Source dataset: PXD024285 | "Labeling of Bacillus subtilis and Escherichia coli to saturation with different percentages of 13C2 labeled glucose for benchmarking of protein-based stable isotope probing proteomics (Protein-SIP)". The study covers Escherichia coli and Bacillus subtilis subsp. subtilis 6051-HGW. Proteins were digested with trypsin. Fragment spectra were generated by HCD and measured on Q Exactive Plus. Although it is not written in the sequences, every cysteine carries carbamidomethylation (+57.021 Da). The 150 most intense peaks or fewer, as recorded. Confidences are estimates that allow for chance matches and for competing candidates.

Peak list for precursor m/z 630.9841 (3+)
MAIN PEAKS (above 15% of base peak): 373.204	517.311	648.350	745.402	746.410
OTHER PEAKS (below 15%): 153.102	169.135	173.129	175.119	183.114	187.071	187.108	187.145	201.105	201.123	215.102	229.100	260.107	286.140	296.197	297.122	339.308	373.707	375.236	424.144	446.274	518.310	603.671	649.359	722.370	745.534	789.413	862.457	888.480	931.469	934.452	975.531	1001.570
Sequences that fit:
1. VTILCTGSQGEPMAALSR 99%
Molecular formula: C78H135N23O27S2 | Calculated monoisotopic mass: 1889.9339 Da | Error: -1.8 ppm | Intensity explained: 70% | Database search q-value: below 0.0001 | Species: Bacillus subtilis | Observed mass: 1889.930 Da | Residues the ladder does not order: V1-T2, I3-G7, S8-Q9, G10-E11, L16-S17
Peaks accounted for: y1 175.119, y3 375.236, y4 446.274, y5 517.311, y6 648.350, y7²⁺ 373.204, y9 931.469, b2 201.123, b7 745.402, b2-H2O 183.114, b3-H2O 296.197, a2 173.129, internal GE 187.071, internal PM-CO 201.105, internal PM 229.100, y7²⁺ M+1 373.707, y5 M+1 518.310, b7 M+1 746.410